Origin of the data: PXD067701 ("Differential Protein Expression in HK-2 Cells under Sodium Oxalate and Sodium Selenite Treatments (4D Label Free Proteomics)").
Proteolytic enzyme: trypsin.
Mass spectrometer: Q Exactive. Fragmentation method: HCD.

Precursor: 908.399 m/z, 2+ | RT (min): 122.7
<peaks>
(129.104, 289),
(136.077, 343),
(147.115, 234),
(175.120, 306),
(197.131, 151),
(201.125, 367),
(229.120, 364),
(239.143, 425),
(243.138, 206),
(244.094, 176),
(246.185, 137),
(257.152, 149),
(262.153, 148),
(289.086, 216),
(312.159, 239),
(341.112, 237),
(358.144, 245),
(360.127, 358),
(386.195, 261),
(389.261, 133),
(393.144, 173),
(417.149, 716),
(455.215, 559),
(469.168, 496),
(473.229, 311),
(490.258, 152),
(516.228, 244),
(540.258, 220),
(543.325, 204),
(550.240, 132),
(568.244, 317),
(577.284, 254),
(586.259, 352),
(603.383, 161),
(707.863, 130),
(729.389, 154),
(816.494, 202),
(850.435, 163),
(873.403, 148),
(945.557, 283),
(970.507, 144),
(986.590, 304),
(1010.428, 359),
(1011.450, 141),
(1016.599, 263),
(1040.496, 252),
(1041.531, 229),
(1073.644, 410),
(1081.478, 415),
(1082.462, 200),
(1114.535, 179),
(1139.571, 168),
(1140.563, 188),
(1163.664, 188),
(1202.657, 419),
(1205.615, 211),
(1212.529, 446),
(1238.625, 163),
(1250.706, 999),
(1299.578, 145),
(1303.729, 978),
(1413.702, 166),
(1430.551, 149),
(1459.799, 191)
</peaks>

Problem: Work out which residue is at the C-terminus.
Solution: Lysine, written K.

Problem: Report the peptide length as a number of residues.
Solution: 15 residues in total.

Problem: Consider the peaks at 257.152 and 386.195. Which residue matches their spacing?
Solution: Between the peaks lies a gap of 129.043, matching glutamate (E), for which the residue mass is 129.043.

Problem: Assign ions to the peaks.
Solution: 147.12 y1 +K, 246.19 y2 +V, 490.26 y4 +DE, 577.28 y5 +S, 1010.43 y8 +C[Carbamidomethyl]C[Carbamidomethyl]L, 1081.48 y9 +A, 1212.53 y10 +M, 257.15 b2 +[Acetyl]-TL, 386.20 b3 +E, 473.23 b4 +S, 129.10 y1-H2O, 239.14 b2-H2O, 455.22 b4-H2O, 586.26 b5-H2O

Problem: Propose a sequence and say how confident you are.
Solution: [Acetyl]-TLESMMAC[Carbamidomethyl]C[Carbamidomethyl]LSDEVK (prob. 99%)

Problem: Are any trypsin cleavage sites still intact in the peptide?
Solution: None.